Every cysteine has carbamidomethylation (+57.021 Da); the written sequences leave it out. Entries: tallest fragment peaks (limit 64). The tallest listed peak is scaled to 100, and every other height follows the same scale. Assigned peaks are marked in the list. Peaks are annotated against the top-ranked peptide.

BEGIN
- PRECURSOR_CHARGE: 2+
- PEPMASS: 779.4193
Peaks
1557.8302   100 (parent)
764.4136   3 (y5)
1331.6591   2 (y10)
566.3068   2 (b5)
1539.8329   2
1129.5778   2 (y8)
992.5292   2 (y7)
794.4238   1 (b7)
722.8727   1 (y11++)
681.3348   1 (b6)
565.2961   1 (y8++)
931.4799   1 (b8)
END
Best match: ILMAHDIHTK(hib)HR
Confidence: very low, 35%
Other possibilities: none in contention
Observed mass: 1556.824 Da

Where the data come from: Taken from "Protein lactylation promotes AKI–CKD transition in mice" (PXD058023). Sample origin: Mus musculus. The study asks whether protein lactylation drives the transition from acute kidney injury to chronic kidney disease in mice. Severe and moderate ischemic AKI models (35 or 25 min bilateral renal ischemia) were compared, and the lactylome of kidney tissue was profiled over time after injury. Conditions of this sample: material: kidney. The proteins underwent trypsin digestion. Mass spectrometer: timsTOF Pro. Fragment peaks have been charge-reduced to 1+ wherever their charge could be determined.